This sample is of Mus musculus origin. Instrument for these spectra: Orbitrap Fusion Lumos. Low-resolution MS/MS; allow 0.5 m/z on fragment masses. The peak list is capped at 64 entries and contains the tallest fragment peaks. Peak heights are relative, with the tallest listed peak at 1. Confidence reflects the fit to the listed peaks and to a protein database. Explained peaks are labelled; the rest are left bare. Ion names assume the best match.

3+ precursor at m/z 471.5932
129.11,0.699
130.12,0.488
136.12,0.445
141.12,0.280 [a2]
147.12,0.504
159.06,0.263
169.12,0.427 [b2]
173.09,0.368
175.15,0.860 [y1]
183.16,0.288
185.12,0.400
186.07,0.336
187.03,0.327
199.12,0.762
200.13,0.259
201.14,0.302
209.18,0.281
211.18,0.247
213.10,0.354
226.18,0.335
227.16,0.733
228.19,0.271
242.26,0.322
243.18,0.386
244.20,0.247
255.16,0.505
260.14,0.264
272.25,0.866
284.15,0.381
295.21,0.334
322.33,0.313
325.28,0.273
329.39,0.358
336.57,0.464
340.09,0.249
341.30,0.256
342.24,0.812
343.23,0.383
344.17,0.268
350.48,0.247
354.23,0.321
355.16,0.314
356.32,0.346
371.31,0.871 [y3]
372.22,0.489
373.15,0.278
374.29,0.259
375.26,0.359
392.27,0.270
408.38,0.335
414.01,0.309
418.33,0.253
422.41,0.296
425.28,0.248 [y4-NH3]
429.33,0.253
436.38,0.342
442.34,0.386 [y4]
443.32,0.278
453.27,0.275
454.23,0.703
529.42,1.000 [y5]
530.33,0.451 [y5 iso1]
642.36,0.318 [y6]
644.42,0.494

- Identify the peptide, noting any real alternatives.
  APS[+79.9663]PKPLLSAPVR
Match confidence: 99%
Alternatives: none in contention

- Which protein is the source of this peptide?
  Kinase non-catalytic C-lobe domain-containing protein 1 (Kndc1, Q0KK55), residues 265 to 277.